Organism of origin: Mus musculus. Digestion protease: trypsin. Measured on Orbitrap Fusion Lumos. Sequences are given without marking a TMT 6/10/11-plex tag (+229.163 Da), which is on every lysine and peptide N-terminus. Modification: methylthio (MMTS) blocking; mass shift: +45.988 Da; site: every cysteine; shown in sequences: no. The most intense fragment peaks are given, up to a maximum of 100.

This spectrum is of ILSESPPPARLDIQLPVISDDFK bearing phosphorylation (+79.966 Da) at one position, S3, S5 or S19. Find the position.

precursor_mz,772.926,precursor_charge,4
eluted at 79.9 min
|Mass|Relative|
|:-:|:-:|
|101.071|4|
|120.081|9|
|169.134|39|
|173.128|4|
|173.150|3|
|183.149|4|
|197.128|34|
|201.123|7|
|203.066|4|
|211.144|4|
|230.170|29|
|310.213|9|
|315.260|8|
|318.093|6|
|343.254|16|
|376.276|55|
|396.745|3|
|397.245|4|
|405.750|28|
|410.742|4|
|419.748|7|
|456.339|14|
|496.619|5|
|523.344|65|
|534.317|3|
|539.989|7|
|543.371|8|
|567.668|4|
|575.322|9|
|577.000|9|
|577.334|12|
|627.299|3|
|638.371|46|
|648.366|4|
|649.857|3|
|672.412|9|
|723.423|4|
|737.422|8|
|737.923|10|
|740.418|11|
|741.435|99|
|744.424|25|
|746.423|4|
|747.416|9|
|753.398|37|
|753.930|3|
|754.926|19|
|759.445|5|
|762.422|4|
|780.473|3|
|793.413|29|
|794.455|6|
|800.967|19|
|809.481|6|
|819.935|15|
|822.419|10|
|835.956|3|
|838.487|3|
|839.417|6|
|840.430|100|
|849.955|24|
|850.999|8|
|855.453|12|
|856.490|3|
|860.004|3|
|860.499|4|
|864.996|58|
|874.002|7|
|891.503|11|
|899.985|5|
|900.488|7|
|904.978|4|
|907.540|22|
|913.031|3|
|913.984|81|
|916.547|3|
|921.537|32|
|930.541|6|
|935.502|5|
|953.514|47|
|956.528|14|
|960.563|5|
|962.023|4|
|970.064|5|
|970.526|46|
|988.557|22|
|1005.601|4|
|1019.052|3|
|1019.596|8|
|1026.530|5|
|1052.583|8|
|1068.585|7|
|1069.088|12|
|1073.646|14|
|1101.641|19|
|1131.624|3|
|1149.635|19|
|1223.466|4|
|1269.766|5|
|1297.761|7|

Result: site S5, ILSES[+79.9663]PPPARLDIQLPVISDDFK. The evidence from b3 at 543.371 and b4 at 672.412 fits S5 and not S3. Fits S5, not S19: y5 at 840.430, b14++ at 913.984 and y6 at 953.514.

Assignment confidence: 0.99
Annotation:
- 840.43: y5
- 741.44: b5-H3PO4
- 913.98: b14++
- 523.34: y2
- 865.00: b14-H3PO4++
- 376.28: y1
- 953.51: y6
- 970.53: b15++
- 638.37: y3
- 169.13: int PV-CO
- 753.40: y4
- 197.13: int PV
- 921.54: b15-H3PO4++
- 230.17: intact tag
- 793.41: b12++
- 744.42: b12-H3PO4++
- 849.96: b13++
- 1149.64: y8
- 800.97: b13-H3PO4++
- 343.25: b1
- 456.34: b2
- 1069.09: b17++ isotope
- 822.42: y5-H2O
- 575.32: y8++
- 120.08: imm F
- 672.41: b4
- 310.21: int LPV
- 1052.58: y7
- 315.26: a1
- 1019.60: b17-H3PO4++
- 543.37: b3
- 1068.59: b17++
- 201.12: int LS
- 318.09: int SDD
- 839.42: b5
- 970.06: b16-H3PO4++
- 935.50: y6-H2O
- 397.25: int PVIS
- 211.14: int LP
- 203.07: int SD
- 101.07: imm Q
- 183.15: int LP-CO
- 904.98: b14-H2O++
- 173.13: int LS-CO
- 1019.05: b16++
- 1131.62: y8-H2O
- 627.30: int PVISDD
- 838.49: b6-H3PO4